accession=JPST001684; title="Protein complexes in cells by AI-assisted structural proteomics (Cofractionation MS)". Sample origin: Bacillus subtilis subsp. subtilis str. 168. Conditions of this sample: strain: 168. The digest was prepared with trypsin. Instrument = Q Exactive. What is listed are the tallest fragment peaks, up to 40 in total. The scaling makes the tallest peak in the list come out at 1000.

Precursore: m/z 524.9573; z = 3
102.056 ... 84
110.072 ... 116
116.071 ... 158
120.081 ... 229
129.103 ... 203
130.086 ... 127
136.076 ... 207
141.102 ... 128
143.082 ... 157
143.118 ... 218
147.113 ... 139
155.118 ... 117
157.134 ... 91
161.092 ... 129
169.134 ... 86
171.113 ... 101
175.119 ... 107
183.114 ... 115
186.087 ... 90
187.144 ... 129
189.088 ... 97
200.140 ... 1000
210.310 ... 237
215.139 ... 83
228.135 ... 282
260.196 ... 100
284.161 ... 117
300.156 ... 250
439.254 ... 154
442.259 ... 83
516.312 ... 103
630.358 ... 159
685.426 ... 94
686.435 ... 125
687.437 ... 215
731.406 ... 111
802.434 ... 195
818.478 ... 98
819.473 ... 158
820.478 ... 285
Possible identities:
#1 STIADIAVATNAGQIK (90%)
Mods: none; Calculated monoisotopic mass: 1571.8519 Da; Mass error: -1.2 ppm; Cleavages seen: 7 of 15; Precursor neutral mass: 1571.850 Da; Order not shown by the fragments: S1-T2, I3-V8, A12-Q14
Peak assignments: [(300.156, "int IAD"), (129.103, "y1-H2O"), (802.434, "y8"), (630.358, "y6"), (147.113, "y1"), (161.092, "a2"), (130.086, "y1-NH3"), (284.161, "b3-H2O"), (731.406, "y7"), (516.312, "y5"), (260.196, "y2"), (189.088, "b2"), (442.259, "y9-H2O++")]